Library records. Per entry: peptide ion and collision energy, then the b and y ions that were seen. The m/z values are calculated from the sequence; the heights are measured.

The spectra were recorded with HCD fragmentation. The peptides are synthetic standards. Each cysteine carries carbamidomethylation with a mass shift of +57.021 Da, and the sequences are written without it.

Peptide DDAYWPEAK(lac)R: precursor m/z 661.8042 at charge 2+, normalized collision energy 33
[175.119,17] "y1",
[231.061,24] "b2",
[302.098,50] "b3",
[336.687,4] "y5++",
[375.235,3] "y2",
[446.272,9] "y3",
[465.162,5] "b4",
[575.315,4] "y4",
[651.241,3] "b5",
[672.367,100] "y5",
[858.447,32] "y6",
[1021.510,9] "y7",
[1092.547,2] "y8"

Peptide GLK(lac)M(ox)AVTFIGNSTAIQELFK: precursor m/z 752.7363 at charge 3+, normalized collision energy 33
[147.113,23] "y1",
[171.113,11] "b2",
[294.181,34] "y2",
[371.229,48] "b3",
[395.212,11] "b7++",
[407.265,22] "y3",
[468.747,5] "b8++",
[518.264,33] "b4",
[536.308,36] "y4",
[589.301,31] "b5",
[664.366,57] "y5",
[688.370,34] "b6",
[777.451,62] "y6",
[789.417,27] "b7",
[848.488,75] "y7",
[936.486,30] "b8",
[949.535,65] "y8",
[1036.567,38] "y9",
[1049.570,6] "b9",
[1106.591,3] "b10",
[1150.610,28] "y10",
[1207.632,100] "y11",
[1320.716,14] "y12",
[1467.784,3] "y13"

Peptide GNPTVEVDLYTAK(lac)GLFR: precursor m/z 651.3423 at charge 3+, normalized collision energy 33
[172.072,15] "b2",
[175.119,26] "y1",
[322.187,24] "y2",
[346.708,7] "y5++",
[370.172,2] "b4",
[382.227,5] "y6++",
[432.751,3] "y7++",
[435.271,9] "y3",
[492.293,98] "y4",
[598.283,5] "b6",
[692.409,68] "y5",
[763.446,68] "y6",
[812.378,4] "b8",
[864.494,100] "y7",
[925.463,6] "b9",
[1027.557,32] "y8",
[1140.641,10] "y9",
[1255.668,18] "y10",
[1354.737,5] "y11",
[1483.779,5] "y12"

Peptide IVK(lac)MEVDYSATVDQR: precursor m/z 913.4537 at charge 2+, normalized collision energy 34
[175.119,23] "y1",
[213.160,12] "b2",
[303.178,100] "y2",
[413.276,63] "b3",
[418.204,17] "y3",
[517.273,4] "y4",
[544.316,4] "b4",
[618.321,10] "y5",
[673.359,7] "b5",
[689.358,15] "y6",
[776.390,26] "y7",
[807.377,5] "y13++",
[939.453,58] "y8",
[1050.518,5] "b8",
[1054.480,59] "y9",
[1153.548,53] "y10",
[1282.591,55] "y11",
[1413.631,70] "y12",
[1613.748,21] "y13"